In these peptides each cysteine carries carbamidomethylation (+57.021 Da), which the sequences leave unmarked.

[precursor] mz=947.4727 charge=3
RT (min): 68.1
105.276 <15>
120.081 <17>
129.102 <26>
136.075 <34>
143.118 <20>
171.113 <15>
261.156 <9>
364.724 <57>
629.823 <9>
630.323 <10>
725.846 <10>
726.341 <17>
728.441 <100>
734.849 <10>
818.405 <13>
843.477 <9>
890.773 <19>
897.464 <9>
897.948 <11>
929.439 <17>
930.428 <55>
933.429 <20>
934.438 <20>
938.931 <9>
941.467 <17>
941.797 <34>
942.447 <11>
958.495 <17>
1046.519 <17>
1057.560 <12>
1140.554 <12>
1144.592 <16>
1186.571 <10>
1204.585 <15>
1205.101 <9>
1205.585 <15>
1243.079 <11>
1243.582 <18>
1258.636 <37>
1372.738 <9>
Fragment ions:
120.08 imm(F)
129.10 y1-H2O+
136.08 imm(Y)
143.12 a2+
171.11 b2+
261.16 y2+
364.72 y6++
629.82 y11++
630.32 y11++ 13C
725.85 b13-H2O++
726.34 b13-NH3++
728.44 y6+
734.85 b13++
818.41 b7+
933.43 b8+
934.44 b8+ 13C
941.47 b17++
958.50 y8+
1046.52 b9+
1057.56 y9+
1140.55 y20++
1144.59 y10+
1186.57 b11-H2O+
1204.59 b11+
1205.59 b11+ 13C
1258.64 y11+
Interpretation: AVFNKEEDIGTYTINSVDDPRTLNK isolated at M+1
Reliability: 90%
Elemental formula: C123H195N33O44; Theoretical neutral mass: 2838.4036 Da; Intensity explained: 70%; Bond coverage: 13 of 24; Precursor neutral mass: 2839.396 Da (M+1 peak); Order not shown by the fragments: A1-V2, F3-K5, G10-T11, Y12-T13, P20-L23, N24-K25

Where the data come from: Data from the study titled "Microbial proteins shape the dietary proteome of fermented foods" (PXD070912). Sample details: material: tempeh; extract: SDS lysate, S-Trap tryptic peptides. The peptides come from proteins digested with trypsin. Fragmentation: HCD; instrument: Orbitrap Exploris 480.